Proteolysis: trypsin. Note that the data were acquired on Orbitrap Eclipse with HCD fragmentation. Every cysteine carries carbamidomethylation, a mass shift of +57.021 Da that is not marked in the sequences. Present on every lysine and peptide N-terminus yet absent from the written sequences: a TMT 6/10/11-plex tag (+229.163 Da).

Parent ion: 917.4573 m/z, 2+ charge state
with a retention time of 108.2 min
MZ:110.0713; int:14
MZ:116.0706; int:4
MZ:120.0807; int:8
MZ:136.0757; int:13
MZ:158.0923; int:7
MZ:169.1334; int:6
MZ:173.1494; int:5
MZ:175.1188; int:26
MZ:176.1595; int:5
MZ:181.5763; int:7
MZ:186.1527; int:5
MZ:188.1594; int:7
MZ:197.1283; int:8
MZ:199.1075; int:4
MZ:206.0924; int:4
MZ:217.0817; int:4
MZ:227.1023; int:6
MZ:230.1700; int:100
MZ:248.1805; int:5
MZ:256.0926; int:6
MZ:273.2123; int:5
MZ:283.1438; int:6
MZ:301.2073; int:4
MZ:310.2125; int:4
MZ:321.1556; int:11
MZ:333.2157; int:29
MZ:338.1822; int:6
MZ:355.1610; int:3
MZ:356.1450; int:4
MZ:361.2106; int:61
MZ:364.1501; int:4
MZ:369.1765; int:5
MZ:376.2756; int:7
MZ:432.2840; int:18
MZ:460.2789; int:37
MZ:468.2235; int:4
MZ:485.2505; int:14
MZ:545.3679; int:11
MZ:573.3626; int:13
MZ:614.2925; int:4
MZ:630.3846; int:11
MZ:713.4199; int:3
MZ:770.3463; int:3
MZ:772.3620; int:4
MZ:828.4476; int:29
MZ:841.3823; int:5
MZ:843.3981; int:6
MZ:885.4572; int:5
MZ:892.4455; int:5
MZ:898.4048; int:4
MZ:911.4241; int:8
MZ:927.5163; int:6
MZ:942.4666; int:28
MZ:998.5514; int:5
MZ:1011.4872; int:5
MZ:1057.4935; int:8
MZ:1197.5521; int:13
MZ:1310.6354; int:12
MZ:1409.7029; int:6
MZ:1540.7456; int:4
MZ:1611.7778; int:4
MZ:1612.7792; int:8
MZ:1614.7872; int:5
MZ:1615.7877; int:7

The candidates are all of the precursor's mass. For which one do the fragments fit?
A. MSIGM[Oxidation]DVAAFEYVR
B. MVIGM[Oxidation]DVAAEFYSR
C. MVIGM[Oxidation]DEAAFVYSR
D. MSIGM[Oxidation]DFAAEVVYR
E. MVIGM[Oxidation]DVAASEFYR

E, i.e. MVIGM[Oxidation]DVAASEFYR.

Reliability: 0.99
Identified fragments: 120.0807 is Imm-F; 136.0757 is Imm-Y; 158.0923 is y1-NH3; 175.1188 is y1; 217.0817 is int. SE; 230.1700 is intact tag; 321.1556 is y2-NH3; 333.2157 is a1; 338.1822 is y2; 361.2106 is b1; 364.1501 is int. SEF; 432.2840 is a2; 460.2789 is b2; 468.2235 is y3-NH3; 485.2505 is y3; 545.3679 is a3; 573.3626 is b3; 614.2925 is y4; 630.3846 is b4; 713.4199 is b5-CH4SO; 772.3620 is y6; 828.4476 is b6-CH4SO; 843.3981 is y7; 885.4572 is p-CH4SO^2+; 892.4455 is b6; 927.5163 is b7-CH4SO; 942.4666 is y8; 998.5514 is b8-CH4SO; 1057.4935 is y9; 1197.5521 is y11-CH4SO; 1310.6354 is y12-CH4SO; 1409.7029 is y13-CH4SO